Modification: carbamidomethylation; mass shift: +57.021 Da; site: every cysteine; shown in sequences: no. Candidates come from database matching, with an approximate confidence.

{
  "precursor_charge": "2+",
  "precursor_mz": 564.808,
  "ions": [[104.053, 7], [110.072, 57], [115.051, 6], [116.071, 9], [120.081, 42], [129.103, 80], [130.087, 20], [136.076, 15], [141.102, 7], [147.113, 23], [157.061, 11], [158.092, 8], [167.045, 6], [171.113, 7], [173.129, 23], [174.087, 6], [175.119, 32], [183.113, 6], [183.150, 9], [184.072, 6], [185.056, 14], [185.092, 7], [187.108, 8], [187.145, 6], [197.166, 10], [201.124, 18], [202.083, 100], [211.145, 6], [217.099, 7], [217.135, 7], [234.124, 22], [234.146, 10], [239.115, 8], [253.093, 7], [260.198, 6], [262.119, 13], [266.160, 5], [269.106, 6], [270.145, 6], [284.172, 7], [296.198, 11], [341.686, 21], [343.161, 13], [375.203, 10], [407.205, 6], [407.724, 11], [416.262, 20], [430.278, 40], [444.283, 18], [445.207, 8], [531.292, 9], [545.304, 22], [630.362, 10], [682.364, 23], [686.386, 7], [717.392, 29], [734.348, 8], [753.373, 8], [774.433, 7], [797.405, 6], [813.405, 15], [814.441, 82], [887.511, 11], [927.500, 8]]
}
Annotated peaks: y1 +R 175.119, y3 +QL 416.262, y4 +D 531.292, y5 +V 630.362, y6 +S 717.392, y7 +P 814.441, y7²⁺ 407.724, b2 +SN 202.083, y1-NH3 158.092, y7-NH3 797.405, b2-H2O 184.072, b2-NH3 185.056, a2 174.087, internal VDQ 343.161
Best candidate: SNLPSVDQLR
Match probability: 90%
Also possible: none in contention
PTMs: none
Molecular formula: C47H81N15O17
Theoretical neutral mass: 1127.5935 Da
Share of listed intensity explained: 33%
Backbone bonds with an ion: 7 of 9
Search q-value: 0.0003
Protein match: GYF domain-containing protein (NCU09657, Q7S266)
Position in protein: 971-980
Organism: Neurospora crassa
Precursor neutral mass: 1127.601 Da

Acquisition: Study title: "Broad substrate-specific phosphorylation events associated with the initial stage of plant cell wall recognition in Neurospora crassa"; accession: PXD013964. Taxon: Neurospora crassa. Conditions of this sample: strain: FGSC 2489; genotype: wild type; medium: Vogel's salts, pre-grown on 2% sucrose; treatment: D-galacturonic acid + L-rhamnose; dose: 1 mM each; time: 2 minute. enzyme=trypsin. Recorded on Q Exactive.